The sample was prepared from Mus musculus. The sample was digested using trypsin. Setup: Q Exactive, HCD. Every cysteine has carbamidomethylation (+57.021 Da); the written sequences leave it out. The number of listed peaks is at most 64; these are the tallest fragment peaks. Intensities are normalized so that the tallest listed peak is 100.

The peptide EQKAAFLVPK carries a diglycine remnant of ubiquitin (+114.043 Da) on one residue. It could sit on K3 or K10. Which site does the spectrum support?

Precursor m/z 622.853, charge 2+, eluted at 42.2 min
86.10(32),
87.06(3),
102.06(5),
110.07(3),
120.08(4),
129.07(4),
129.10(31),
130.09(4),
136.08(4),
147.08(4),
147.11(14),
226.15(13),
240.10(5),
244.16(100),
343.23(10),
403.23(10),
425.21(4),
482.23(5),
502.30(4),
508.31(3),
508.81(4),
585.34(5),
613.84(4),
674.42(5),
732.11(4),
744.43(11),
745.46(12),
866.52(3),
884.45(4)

Ion(s) y1 at 147.11, y2 at 244.16 and y7 at 745.46: match for K3, no match for K10. EQK(gg)AAFLVPK, with K3 as the site.

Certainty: confident
Peaks accounted for: 86.10 [L/I immonium]; 102.06 [a1]; 120.08 [F immonium]; 129.10 [y1-H2O]; 130.09 [y1-NH3]; 147.11 [y1]; 226.15 [y2-H2O]; 240.10 [b2-H2O]; 244.16 [y2]; 343.23 [y3]; 403.23 [int AAFL]; 482.23 [b3-H2O]; 613.84 [parent-H2O 2+]; 674.42 [y6]; 745.46 [y7]